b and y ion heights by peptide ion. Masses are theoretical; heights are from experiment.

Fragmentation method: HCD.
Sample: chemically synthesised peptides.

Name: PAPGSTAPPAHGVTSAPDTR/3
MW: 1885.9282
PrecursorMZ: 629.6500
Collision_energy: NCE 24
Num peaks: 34
169.097 336 b2
175.119 13 y1
266.150 20 b3
276.167 457 y2
323.171 27 b4
410.203 23 b5
488.246 47 y4
492.749 59 b11^2
511.251 22 b6
520.760 64 y10^2
521.259 46 b12^2
559.283 32 y5
570.793 71 b13^2
582.288 69 b7
604.805 14 y12^2
621.317 28 b14^2
646.315 54 y6
653.331 454 y13^2
664.833 10 b15^2
679.341 30 b8
688.849 100 y14^2
700.352 25 b16^2
739.373 102 y15^2
747.363 123 y7
782.889 109 y16^2
806.392 225 b18^2
811.400 178 y17^2
846.432 30 y8
847.431 35 b10
859.926 999 y18^2
895.445 49 y19^2
903.453 99 y9
1040.512 17 y10
1305.655 24 y13

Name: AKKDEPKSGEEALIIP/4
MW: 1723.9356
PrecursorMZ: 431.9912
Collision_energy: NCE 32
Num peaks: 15
116.071 999 y1
200.139 65 b2
229.155 37 y2
443.261 50 b4
535.777 33 b10^2
572.304 136 b5
600.299 157 b11^2
635.817 599 b12^2
669.357 36 b6
692.359 435 b13^2
748.901 39 b14^2
797.452 41 b7
1070.548 27 b10
1270.627 53 b12
1383.711 53 b13

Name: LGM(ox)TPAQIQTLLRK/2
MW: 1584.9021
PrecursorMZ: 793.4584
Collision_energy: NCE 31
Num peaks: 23
147.113 46 y1
171.113 45 b2
303.214 86 y2
318.148 195 b3
416.298 69 y3
419.196 143 b4
500.319 23 y8^2
529.382 63 y4
584.364 454 y10^2
630.430 116 y5
634.888 114 y11^2
708.406 76 y12^2
715.344 24 b7
720.406 27 b13^2
736.916 137 y13^2
758.488 218 y6
828.428 22 b8
871.572 214 y7
999.631 136 y8
1070.668 133 y9
1167.721 999 y10
1170.619 17 b11
1268.769 164 y11

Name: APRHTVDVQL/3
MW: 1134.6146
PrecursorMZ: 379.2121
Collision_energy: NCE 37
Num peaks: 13
132.102 471 y1
169.097 39 b2
231.632 133 b4^2
282.156 331 b5^2
325.198 210 b3
331.690 61 b6^2
389.204 999 b7^2
438.738 17 b8^2
462.257 405 b4
474.256 40 y4
563.305 241 b5
662.373 102 b6
777.400 934 b7

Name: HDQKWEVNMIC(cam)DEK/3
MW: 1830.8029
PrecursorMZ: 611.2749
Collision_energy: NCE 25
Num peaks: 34
147.113 271 y1
253.093 287 b2
276.155 690 y2
348.167 114 b5^2
381.152 69 b3
391.182 74 y3
398.172 41 y6^2
412.688 291 b6^2
455.194 77 y7^2
462.222 522 b7^2
509.247 187 b4
519.244 125 b8^2
551.213 394 y4
584.764 298 b9^2
641.306 153 b10^2
662.289 62 y10^2
664.297 549 y5
695.326 45 b5
721.321 43 b11^2
726.336 55 y11^2
778.835 999 b12^2
790.366 157 y12^2
795.338 354 y6
824.369 106 b6
843.356 110 b13^2
847.879 360 y13^2
909.380 728 y7
923.437 117 b7
1008.449 283 y8
1037.480 36 b8
1137.491 119 y9
1168.520 36 b9
1281.604 31 b10
1323.571 44 y10

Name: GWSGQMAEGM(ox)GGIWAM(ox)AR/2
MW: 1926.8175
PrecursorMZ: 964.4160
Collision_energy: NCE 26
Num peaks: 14
175.119 94 y1
244.108 143 b2
246.156 154 y2
393.191 156 y3
464.229 455 y4
541.250 440 y10^2
647.261 181 b6
650.308 696 y5
842.866 342 y16^2
877.435 484 y8
1081.492 999 y10
1210.534 618 y11
1281.571 566 y12
1412.612 344 y13

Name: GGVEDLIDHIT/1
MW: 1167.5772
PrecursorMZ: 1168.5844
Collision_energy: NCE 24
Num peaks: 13
370.208 160 y3
458.188 7 b5
485.235 175 y4
571.272 38 b6
598.320 57 y5
684.356 46 b7
711.404 66 y6
799.383 57 b8
826.430 46 y7
936.442 439 b9
955.473 16 y8
1049.526 999 b10
1111.563 9 y10

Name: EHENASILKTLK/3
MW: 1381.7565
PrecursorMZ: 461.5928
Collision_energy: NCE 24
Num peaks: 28
147.113 247 y1
245.173 32 y4^2
260.197 61 y2
267.109 300 b2
291.119 39 b5^2
301.715 250 y5^2
334.635 85 b6^2
358.257 134 y6^2
361.245 248 y3
391.177 6 b7^2
396.151 61 b3
401.773 125 y7^2
437.292 48 y8^2
489.340 496 y4
494.314 200 y9^2
510.194 117 b4
558.835 626 y10^2
562.291 80 b10^2
581.231 259 b5
602.424 999 y5
618.833 117 b11^2
627.364 76 y11^2
668.263 320 b6
715.508 342 y6
781.348 129 b7
802.540 153 y7
873.577 34 y8
894.432 78 b8

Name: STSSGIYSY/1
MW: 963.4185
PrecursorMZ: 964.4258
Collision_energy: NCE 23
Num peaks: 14
182.081 11 y1
269.113 57 y2
276.119 7 b3
363.151 17 b4
420.173 250 b5
432.177 272 y3
533.257 999 b6
545.261 93 y4
602.282 158 y5
689.314 168 y6
696.320 742 b7
776.346 254 y7
783.352 487 b8
877.394 11 y8

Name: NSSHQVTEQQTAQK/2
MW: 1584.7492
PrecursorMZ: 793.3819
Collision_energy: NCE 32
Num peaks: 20
147.113 924 y1
202.082 103 b2
275.171 376 y2
346.208 213 y3
426.173 591 b4
447.256 366 y4
554.232 919 b5
570.257 140 b10^2
575.315 100 y5
649.328 593 y11^2
653.300 760 b6
736.360 186 y13^2
754.348 180 b7
883.390 376 b8
933.464 999 y8
1011.449 214 b9
1032.532 777 y9
1139.508 132 b10
1160.591 712 y10
1297.650 181 y11

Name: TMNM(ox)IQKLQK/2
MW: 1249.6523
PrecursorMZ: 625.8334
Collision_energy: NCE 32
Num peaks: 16
147.113 765 y1
233.095 541 b2
275.171 348 y2
347.138 431 b3
388.255 422 y3
452.768 108 y7^2
494.174 342 b4
509.789 999 y8^2
516.350 428 y4
575.310 280 y9^2
607.258 96 b5
644.409 486 y5
757.493 675 y6
904.528 109 y7
976.495 316 b8
1018.571 595 y8